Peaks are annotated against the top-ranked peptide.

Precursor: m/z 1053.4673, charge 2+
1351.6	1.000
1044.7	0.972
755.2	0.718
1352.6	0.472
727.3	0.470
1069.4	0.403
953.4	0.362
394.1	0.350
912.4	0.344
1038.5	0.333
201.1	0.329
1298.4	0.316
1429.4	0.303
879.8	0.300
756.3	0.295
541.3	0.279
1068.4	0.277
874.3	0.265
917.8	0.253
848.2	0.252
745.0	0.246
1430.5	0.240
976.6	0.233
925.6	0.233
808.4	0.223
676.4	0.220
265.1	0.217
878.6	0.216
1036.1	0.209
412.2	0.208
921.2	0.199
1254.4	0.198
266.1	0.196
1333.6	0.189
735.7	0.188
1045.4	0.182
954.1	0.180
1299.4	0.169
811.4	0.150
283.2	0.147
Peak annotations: 1351.6 [y11], 1044.7 [parent-H2O^2], 755.2 [b8], 1352.6 [y11 iso1], 727.3 [a8], 953.4 [b10], 912.4 [b17^2], 1038.5 [y8], 201.1 [b2], 1298.4 [b13], 1429.4 [b14], 756.3 [b8 iso1], 541.3 [y4], 1068.4 [b11], 874.3 [y15^2], 917.8 [y16^2], 745.0 [y12^2], 1430.5 [b14 iso1], 976.6 [b18^2], 808.4 [y6], 676.4 [y11^2], 265.1 [y2-H2O], 412.2 [y3], 1254.4 [y10], 1333.6 [y11-H2O], 1045.4 [parent-NH3^2], 1299.4 [b13 iso1], 283.2 [y2]
Top candidate: AEASSGDHPTDTEMK[Label:13C(6)15N(2)]EEQK[Label:13C(6)15N(2)] (confidence 99%)
Elemental formula: C71[13C]12H132N20[15N]4O37S | Calculated mass: 2104.9190 Da | Intensity explained: 77% | Protein match: Peptidyl-prolyl cis-trans isomerase FKBP4 (FKBP4, Q02790) | Position in protein: 427-445 | Organism: Homo sapiens

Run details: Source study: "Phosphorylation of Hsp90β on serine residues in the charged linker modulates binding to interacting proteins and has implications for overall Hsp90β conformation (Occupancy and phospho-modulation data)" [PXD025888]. Sampled organism(s): Homo sapiens. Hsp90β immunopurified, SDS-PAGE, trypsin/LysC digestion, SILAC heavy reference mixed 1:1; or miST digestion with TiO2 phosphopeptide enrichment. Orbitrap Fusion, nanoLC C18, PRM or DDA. MS used: Orbitrap Fusion. Low-resolution MS/MS; allow 0.5 m/z on fragment masses.